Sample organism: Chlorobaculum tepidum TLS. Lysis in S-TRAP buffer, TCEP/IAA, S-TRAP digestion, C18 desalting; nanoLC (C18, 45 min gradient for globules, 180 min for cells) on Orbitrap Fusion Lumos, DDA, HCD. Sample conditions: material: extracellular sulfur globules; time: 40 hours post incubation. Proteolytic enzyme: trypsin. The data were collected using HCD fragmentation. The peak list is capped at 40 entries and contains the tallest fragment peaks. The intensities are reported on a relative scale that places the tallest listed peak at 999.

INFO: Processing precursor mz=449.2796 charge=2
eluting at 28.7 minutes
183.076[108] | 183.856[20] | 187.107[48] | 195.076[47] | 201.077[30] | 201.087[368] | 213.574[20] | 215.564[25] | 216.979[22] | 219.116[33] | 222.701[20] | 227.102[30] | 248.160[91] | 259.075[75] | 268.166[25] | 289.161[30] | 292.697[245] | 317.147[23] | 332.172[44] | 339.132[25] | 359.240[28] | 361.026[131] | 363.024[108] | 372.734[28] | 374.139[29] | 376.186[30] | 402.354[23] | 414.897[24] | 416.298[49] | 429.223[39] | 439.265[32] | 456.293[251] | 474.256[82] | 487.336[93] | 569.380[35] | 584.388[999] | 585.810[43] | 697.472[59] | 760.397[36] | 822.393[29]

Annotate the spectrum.
- y3 +IRK, 416.30
- y4 +A, 487.34
- y5 +P, 584.39
- y5++, 292.70
- y6 +I, 697.47
- b2 +EA, 201.09
- b2-H2O, 183.08

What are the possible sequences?
  EAIPAIRK	98%